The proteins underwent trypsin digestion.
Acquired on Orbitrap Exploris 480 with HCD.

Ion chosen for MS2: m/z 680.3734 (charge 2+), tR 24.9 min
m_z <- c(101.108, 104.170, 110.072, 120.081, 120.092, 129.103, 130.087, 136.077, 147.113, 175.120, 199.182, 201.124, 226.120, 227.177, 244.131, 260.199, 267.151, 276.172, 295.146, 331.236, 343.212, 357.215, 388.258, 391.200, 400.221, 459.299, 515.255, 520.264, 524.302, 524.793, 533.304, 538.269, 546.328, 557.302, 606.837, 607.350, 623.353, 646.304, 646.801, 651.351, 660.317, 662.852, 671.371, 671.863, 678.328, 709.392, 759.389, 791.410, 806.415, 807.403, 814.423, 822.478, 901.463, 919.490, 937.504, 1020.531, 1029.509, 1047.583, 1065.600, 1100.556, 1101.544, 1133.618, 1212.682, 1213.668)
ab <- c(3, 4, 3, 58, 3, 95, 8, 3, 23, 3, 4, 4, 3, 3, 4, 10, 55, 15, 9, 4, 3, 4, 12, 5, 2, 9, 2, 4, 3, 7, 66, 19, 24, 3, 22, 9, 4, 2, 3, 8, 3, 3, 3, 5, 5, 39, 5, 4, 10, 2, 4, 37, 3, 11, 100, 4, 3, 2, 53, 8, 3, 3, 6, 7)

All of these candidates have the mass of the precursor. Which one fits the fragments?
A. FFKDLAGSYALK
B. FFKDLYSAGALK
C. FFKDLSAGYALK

Answer: B

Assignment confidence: almost certain
Peaks accounted for:
mz,ion
101.108,immonium K
120.081,immonium F
129.103,y1-H2O
130.087,y1-NH3
136.077,immonium Y
147.113,y1
244.131,KD internal
260.199,y2
267.151,a2
276.172,FK internal
295.146,b2
331.236,y3
357.215,KDL internal
388.258,y4
391.200,FKD internal
459.299,y5
515.255,b9 2+
524.302,y10-H2O 2+
524.793,y10-NH3 2+
533.304,y10 2+
538.269,b4
546.328,y6
606.837,y11 2+
651.351,b5
671.371,p-H2O 2+
671.863,p-NH3 2+
709.392,y7
814.423,b6
822.478,y8
919.490,y9-H2O
937.504,y9
1029.509,b9
1047.583,y10-H2O
1065.600,y10
1100.556,b10